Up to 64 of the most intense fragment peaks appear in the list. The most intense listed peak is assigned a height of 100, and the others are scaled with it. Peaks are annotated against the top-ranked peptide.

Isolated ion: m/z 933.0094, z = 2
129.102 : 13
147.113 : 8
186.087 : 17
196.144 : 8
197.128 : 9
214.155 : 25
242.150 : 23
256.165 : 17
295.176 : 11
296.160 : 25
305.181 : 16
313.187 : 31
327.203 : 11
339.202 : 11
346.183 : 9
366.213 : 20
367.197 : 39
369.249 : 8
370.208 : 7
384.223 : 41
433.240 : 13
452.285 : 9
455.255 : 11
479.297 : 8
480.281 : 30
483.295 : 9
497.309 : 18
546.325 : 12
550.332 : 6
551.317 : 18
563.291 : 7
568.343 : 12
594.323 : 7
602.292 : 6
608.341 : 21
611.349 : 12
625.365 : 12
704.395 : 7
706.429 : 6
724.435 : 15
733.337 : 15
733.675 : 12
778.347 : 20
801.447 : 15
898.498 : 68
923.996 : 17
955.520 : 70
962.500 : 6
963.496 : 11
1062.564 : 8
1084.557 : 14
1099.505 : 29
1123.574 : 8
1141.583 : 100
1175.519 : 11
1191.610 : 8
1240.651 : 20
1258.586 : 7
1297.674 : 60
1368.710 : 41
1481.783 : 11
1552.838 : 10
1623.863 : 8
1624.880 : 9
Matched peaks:
147.113	y1 +K
305.181	y3 +GT
433.240	y4 +Q
546.325	y5 +L
704.395	y7 +GT
801.447	y8 +P
898.498	y9 +P
955.520	y10 +G
1084.557	y11 +E
1141.583	y12 +G
1240.651	y13 +V
1297.674	y14 +G
1368.710	y15 +A
1481.783	y16 +L
1552.838	y17 +A
1623.863	y18 +A
242.150	b2 +QI
313.187	b3 +A
384.223	b4 +A
497.309	b5 +L
568.343	b6 +A
625.365	b7 +G
724.435	b8 +V
129.102	y1-H2O
1123.574	y12-H2O
295.176	b3-H2O
296.160	b3-NH3
366.213	b4-H2O
367.197	b4-NH3
479.297	b5-H2O
480.281	b5-NH3
550.332	b6-H2O
551.317	b6-NH3
608.341	b7-NH3
706.429	b8-H2O
214.155	a2
923.996	precursor-H2O(2+)
186.087	internal QG
256.165	internal IAA
327.203	internal AALA
369.249	internal IAAL
594.323	internal PPGTLQ
1624.880	y18 isotope
Possible identities:
- QIAALAGVGEGPPGTLQGTK: near certain
Modifications: none | Chemical formula: C81H137N23O27 | Mass error: -0.6 ppm | Bonds covered: 16 of 19 | Protein's organism: Homo sapiens | Observed mass: 1864.004 Da | Order not shown by the fragments: Q1-I2, G14-T15, G18-T19

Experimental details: Species sampled: Homo sapiens. MS2 fragmentation method: HCD.